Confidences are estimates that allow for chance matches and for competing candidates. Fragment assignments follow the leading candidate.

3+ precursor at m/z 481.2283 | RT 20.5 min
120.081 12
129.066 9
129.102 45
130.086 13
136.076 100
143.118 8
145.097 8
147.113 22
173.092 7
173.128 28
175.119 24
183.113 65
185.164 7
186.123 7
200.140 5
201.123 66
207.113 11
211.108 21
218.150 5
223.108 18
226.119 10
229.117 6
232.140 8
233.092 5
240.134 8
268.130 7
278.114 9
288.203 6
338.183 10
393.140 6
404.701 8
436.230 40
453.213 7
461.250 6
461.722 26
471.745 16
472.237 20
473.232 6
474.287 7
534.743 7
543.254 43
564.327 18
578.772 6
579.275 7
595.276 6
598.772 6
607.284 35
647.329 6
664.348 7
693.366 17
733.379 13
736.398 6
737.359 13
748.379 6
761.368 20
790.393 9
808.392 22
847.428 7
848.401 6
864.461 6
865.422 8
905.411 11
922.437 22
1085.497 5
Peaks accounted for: 120.081 = imm F, 129.066 = int(GA), 136.076 = imm Y, 175.119 = y1+, 186.123 = int(KG), 201.123 = a2+, 211.108 = b2-H2O+, 229.117 = b2+, 232.140 = y2+, 268.130 = b3-H2O+, 278.114 = int(YN), 338.183 = y6-H2O++, 393.140 = int(YND), 404.701 = y7++, 436.230 = y4+, 453.213 = y8-NH3++, 461.722 = y8++, 534.743 = y9-NH3++, 543.254 = y9++, 564.327 = y5+, 578.772 = y10++, 579.275 = y10++ iso1, 598.772 = y11-NH3++, 607.284 = y11++, 693.366 = y6+, 790.393 = y7-H2O+, 808.392 = y7+, 905.411 = y8-NH3+, 922.437 = y8+, 1085.497 = y9+
Putative peptide: EVGAYNDEKGFGR (prob. 0.99)
PTMs: none; Calculated mass: 1440.6634 Da; Mass error: -0.2 ppm; Explained intensity: 57%; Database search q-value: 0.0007; Observed mass: 1440.663 Da

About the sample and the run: The protease here was trypsin. For these measurements the instrument was Q Exactive HF and fragmentation was done by HCD.